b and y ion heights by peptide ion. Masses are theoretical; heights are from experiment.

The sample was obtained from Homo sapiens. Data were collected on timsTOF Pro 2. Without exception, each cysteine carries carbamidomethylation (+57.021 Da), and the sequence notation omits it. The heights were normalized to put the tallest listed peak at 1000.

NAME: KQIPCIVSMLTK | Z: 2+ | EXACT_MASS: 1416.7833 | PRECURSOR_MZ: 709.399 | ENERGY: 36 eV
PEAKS
1289.696[262] [y11]
1271.685[39] [b11]
1170.637[82] [b10]
1161.637[39] [y10]
1057.553[118] [b9]
1048.553[810] [y9]
839.481[82] [b7]
791.470[104] [y7]
740.412[36] [b6]
678.385[251] [y6]
627.328[115] [b5]
579.317[513] [y5]
492.285[226] [y4]
467.298[93] [b4]
370.245[1000] [b3]
361.245[183] [y3]
257.161[79] [b2]
248.160[233] [y2]

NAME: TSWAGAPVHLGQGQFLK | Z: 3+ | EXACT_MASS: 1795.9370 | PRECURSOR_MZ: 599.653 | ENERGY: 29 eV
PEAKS
1223.690[233] [y11]
1126.637[224] [y10]
1027.568[108] [y9]
890.509[341] [y8]
848.452[319] [y16++]
804.936[159] [y15++]
777.425[310] [y7]
720.404[112] [y6]
711.896[625] [y14++]
676.378[1000] [y13++]
647.867[216] [y12++]
612.348[862] [y11++]
592.345[47] [y5]
563.822[323] [y10++]
539.277[99] [b11++]
535.324[91] [y4]
514.288[543] [y9++]
446.203[47] [b4]
407.265[431] [y3]
375.166[336] [b3]
260.197[181] [y2]

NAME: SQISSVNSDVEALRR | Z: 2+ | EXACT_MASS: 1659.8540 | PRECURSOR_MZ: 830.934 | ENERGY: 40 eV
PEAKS
1146.527[705] [b11]
918.416[361] [b9]
743.452[492] [y6]
716.357[377] [b7]
602.314[590] [b6]
515.341[1000] [y4]
444.304[590] [y3]
416.214[213] [b4]
329.182[426] [b3]

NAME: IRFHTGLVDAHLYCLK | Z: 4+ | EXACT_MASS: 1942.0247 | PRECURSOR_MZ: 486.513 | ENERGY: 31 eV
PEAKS
1110.605[574] [b10]
1039.568[338] [b9]
1019.498[323] [y8]
825.473[368] [b7]
696.375[838] [y5]
583.291[397] [y4]
555.806[735] [b10++]
554.320[1000] [b4]
520.288[471] [b9++]
420.228[515] [y3]
417.261[177] [b3]
413.240[750] [b7++]
277.664[779] [b4++]

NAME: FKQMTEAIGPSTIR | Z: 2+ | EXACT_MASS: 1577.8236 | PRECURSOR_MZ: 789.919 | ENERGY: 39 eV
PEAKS
1404.719[73] [b13]
1303.667[40] [y12]
1175.609[88] [y11]
1044.568[278] [y10]
1006.503[99] [b9]
949.481[92] [b8]
943.521[227] [y9]
836.397[99] [b7]
814.478[297] [y8]
765.360[37] [b6]
743.441[220] [y7]
636.317[212] [b5]
630.357[1000] [y6]
573.336[385] [y5]
535.270[293] [b4]
476.283[81] [y4]
404.229[77] [b3]
276.171[238] [b2]

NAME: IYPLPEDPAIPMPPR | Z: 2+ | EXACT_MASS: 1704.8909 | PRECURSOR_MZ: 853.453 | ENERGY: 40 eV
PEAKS
1429.751[477] [y13]
1332.698[103] [y12]
1219.614[729] [y11]
1122.561[93] [y10]
996.504[93] [b9]
993.519[467] [y9]
878.492[673] [y8]
828.414[103] [b7]
710.402[308] [y6]
597.318[813] [y5]
584.344[243] [b5]
500.265[383] [y4]
487.292[411] [b4]
374.207[1000] [b3]
369.224[103] [y3]
277.155[439] [b2]

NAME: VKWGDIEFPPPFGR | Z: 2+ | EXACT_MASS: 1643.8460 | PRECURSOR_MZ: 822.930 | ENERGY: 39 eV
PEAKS
1417.690[403] [y12]
1231.611[210] [y11]
1059.562[355] [y9]
975.493[1000] [b8]
817.436[807] [y7]
699.382[403] [b6]
670.367[613] [y6]
586.298[661] [b5]
471.271[355] [b4]
414.250[371] [b3]
228.171[581] [b2]

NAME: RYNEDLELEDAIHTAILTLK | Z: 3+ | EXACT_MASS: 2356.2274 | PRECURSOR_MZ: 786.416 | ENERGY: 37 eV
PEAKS
1461.686[273] [b12]
1348.602[201] [b11]
1324.747[180] [y12]
1277.564[583] [b10]
1195.704[396] [y11]
1162.537[266] [b9]
1049.526[388] [b18++]
1033.495[166] [b8]
1009.640[309] [y9]
999.002[425] [b17++]
962.517[273] [y17++]
942.460[266] [b16++]
920.411[187] [b7]
896.556[655] [y8]
885.918[187] [b15++]
850.400[259] [b14++]
799.876[79] [b13++]
791.368[345] [b6]
783.940[324] [y14++]
759.497[446] [y7]
719.419[353] [y13++]
678.284[367] [b5]
674.804[338] [b11++]
662.877[957] [y12++]
658.450[223] [y6]
639.286[353] [b10++]
598.356[662] [y11++]
587.413[72] [y5]
581.772[1000] [b9++]
563.257[151] [b4]
540.842[273] [y10++]
517.251[309] [b8++]
505.324[288] [y9++]
474.329[468] [y4]
460.709[734] [b7++]
448.782[252] [y8++]
361.245[381] [y3]
320.172[259] [b2]
260.197[223] [y2]

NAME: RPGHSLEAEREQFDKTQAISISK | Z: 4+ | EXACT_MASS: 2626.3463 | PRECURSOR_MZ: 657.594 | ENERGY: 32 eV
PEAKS
1133.581[198] [b10]
1090.563[313] [y19++]
1005.493[275] [b17++]
990.505[351] [y17++]
975.583[92] [y9]
890.940[527] [b15++]
848.437[244] [b8]
847.488[389] [y8]
826.892[313] [b14++]
746.441[153] [y7]
695.845[351] [b12++]
683.372[328] [y12++]
648.358[458] [b6]
631.815[305] [b11++]
618.382[267] [y6]
567.294[229] [b10++]
547.345[305] [y5]
535.274[84] [b5]
488.295[748] [y9++]
448.242[511] [b4]
434.261[740] [y4]
424.722[641] [b8++]
389.204[504] [b7++]
347.229[214] [y3]
234.145[1000] [y2]

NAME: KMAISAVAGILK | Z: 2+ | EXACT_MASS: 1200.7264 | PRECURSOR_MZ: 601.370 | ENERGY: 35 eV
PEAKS
942.598[986] [y10]
942.544[944] [b10]
871.561[423] [y9]
829.460[155] [b9]
772.439[141] [b8]
758.477[338] [y8]
671.445[1000] [y7]
602.333[352] [b6]
501.340[155] [y5]
430.302[831] [y4]

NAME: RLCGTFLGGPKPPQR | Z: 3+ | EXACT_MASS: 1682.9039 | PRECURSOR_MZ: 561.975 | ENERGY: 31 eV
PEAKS
1096.626[124] [y10]
962.488[486] [b9]
949.558[50] [y9]
905.466[248] [b8]
848.445[307] [b7]
836.474[124] [y8]
779.452[115] [y7]
764.409[165] [y14++]
735.361[445] [b6]
722.431[211] [y6]
642.848[307] [b12++]
625.378[266] [y5]
599.341[316] [y11++]
588.292[211] [b5]
548.817[316] [y10++]
497.283[1000] [y4]
487.245[101] [b4]
475.283[92] [y9++]
430.223[514] [b3]
424.726[491] [b7++]
418.741[390] [y8++]
400.230[138] [y3]
368.184[390] [b6++]

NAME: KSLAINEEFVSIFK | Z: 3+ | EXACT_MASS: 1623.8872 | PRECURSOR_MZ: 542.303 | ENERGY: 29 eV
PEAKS
1032.536[938] [b9]
885.468[154] [b8]
756.425[431] [b7]
740.434[877] [y6]
513.340[477] [b5]
494.297[1000] [y4]
407.265[200] [y3]
400.255[892] [b4]
329.218[369] [b3]
294.181[785] [y2]